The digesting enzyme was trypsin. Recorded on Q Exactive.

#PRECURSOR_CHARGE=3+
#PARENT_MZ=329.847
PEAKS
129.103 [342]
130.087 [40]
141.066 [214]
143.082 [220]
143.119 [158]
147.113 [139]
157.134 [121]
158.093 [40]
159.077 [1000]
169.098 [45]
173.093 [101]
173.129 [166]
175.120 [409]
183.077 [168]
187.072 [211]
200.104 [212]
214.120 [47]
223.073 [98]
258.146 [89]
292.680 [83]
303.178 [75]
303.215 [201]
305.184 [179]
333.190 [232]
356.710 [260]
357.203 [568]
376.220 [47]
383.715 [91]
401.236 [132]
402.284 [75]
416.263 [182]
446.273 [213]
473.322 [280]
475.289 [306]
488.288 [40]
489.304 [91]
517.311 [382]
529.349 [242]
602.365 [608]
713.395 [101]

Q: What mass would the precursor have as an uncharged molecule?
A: Multiplying (m/z − 1.00728) by 3 gives a neutral mass of 986.519 Da.

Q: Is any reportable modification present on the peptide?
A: No, none.

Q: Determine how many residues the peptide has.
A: 9 residues.

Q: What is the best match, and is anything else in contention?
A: DAAQEAVKR (99%)

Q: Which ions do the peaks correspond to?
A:
159.077,a2+
602.365,y5+
357.203,y6-NH3++
175.120,y1+
473.322,y4+
356.710,y6-H2O++
143.082,int(AA)
200.104,int(AQ)
187.072,b2+
303.215,y2+
401.236,y7++
713.395,y6-NH3+
292.680,y5-H2O++
402.284,y3+
158.093,y1-NH3+

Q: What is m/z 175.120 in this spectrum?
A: m/z 175.120 represents y1+, namely the last residue (R), charge 1+.

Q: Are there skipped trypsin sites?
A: The number of missed sites is 1: after K8.

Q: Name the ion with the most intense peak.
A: Ion: a2+. m/z: 159.077. Corresponds to the first 2 residues (DA), charge 1+, minus CO.